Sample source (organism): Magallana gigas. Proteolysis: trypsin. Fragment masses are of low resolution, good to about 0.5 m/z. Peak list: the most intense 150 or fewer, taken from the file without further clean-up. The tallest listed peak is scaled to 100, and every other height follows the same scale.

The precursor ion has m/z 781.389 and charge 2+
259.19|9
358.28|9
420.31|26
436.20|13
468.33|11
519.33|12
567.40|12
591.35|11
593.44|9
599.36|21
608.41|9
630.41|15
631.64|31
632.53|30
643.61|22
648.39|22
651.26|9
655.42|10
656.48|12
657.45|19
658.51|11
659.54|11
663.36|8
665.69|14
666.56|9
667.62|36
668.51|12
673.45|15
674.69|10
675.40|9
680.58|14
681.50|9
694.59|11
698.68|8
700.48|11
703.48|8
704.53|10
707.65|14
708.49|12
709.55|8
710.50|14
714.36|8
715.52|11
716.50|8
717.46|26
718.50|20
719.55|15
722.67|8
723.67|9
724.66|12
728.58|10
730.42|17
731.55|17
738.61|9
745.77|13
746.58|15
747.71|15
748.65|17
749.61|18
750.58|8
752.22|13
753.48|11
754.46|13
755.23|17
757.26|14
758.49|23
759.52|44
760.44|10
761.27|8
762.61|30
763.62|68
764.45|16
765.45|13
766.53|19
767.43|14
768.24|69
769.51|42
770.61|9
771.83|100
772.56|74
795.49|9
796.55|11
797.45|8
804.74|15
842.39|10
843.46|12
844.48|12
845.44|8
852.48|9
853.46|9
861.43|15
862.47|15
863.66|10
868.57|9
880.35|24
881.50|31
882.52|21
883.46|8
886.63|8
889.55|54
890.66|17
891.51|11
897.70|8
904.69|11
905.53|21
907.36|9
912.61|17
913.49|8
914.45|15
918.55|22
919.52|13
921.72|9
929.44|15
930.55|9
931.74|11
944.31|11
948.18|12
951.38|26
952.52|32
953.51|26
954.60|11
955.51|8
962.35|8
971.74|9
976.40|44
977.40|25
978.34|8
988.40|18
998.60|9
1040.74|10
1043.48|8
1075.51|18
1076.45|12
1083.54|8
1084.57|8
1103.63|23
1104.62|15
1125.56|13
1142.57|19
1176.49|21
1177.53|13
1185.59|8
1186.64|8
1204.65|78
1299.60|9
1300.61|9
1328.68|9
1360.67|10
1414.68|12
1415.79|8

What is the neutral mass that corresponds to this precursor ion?
Take the m/z, subtract 1.00728, multiply what remains by 2, and you get 1560.763 Da.

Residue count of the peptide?
It has 15 residues.

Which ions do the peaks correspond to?
- 420.31: y_4
- 519.33: y_5 +V
- 648.39: y_6 +E
- 889.55: y_8 +IQ
- 1103.63: y_10 +DV
- 1204.65: y_11 +T
- 1360.67: y_13 +GV
- 259.19: b_3 +NSG
- 358.28: b_4 +V
- 673.45: b_7 +TDV
- 914.45: b_9 +IQ
- 1043.48: b_10 +E
- 1142.57: b_11 +V
- 1328.68: b_13 +GE
- 655.42: b_7-H2O
- 1125.56: b_11-NH3
- 772.56: precursor-H2O^2
- 890.66: y_8 13C
- 1104.62: y_10 13C

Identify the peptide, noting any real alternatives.
NSGVTDVIQEVGESK
Confidence in the match: confident
Next best: none found

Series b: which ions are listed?
b3, b4, b7, b9, b10, b11 and b13.

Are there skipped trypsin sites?
Zero missed sites.

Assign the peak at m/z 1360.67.
m/z 1360.67 is due to y_13, that is, the last 13 residues (GVTDVIQEVGESK), charge 1+.

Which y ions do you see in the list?
y4, y5, y6, y8, y10, y11 and y13.